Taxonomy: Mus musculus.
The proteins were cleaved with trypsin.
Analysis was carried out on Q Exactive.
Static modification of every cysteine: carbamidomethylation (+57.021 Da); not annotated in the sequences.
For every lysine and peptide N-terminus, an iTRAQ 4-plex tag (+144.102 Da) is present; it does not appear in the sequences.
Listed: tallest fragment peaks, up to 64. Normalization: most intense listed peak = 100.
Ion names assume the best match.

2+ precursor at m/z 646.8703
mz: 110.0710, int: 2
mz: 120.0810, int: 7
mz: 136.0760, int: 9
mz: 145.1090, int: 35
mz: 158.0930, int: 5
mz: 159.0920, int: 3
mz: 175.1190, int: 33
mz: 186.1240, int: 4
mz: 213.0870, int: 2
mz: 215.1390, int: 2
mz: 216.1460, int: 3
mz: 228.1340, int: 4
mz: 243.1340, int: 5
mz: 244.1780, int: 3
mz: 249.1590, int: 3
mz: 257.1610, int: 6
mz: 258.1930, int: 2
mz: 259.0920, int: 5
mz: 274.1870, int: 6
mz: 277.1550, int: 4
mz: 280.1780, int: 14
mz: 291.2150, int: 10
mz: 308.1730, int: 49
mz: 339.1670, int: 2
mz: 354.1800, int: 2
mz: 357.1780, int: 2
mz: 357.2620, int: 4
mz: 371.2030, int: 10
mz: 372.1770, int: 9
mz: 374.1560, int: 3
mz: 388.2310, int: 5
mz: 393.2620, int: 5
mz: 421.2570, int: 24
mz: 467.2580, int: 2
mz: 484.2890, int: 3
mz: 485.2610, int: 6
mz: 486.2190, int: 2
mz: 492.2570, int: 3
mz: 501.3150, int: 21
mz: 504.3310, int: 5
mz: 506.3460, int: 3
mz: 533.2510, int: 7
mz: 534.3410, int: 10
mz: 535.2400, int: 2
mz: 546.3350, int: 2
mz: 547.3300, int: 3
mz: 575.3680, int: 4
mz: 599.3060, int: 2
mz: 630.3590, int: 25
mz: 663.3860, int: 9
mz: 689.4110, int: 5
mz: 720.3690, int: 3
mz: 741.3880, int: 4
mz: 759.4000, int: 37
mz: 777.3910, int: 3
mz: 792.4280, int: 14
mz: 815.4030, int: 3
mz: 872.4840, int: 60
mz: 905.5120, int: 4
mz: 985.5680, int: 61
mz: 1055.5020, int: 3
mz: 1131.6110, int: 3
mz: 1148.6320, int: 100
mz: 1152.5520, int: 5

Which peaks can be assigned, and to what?
136.0760 = immonium Y; 145.1090 = intact tag; 158.0930 = y1-17; 175.1190 = y1; 215.1390 = internal-IE-28; 228.1340 = internal-LN; 243.1340 = internal-IE; 257.1610 = y2-17; 259.0920 = internal-EE; 274.1870 = y2; 280.1780 = a1; 308.1730 = b1; 339.1670 = internal-ELN-18; 357.1780 = internal-ELN; 371.2030 = y3-17; 372.1770 = internal-IEE; 388.2310 = y3; 393.2620 = a2; 421.2570 = b2; 484.2890 = y4-17; 485.2610 = internal-IIEE; 486.2190 = internal-EELN; 501.3150 = y4; 506.3460 = a3; 534.3410 = b3; 630.3590 = y5; 663.3860 = b4; 741.3880 = y6-18; 759.4000 = y6; 792.4280 = b5; 872.4840 = y7; 905.5120 = b6; 985.5680 = y8

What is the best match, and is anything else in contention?
YIIEELNVR (0.99)

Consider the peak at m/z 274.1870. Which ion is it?
What appears at m/z 274.1870 is y2, namely the last 2 residues (VR), charge 1+.

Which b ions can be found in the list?
b1, b2, b3, b4, b5 and b6.

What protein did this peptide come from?
Isoleucine--tRNA ligase, cytoplasmic (Iars1, Q8BU30), residues 869 to 877.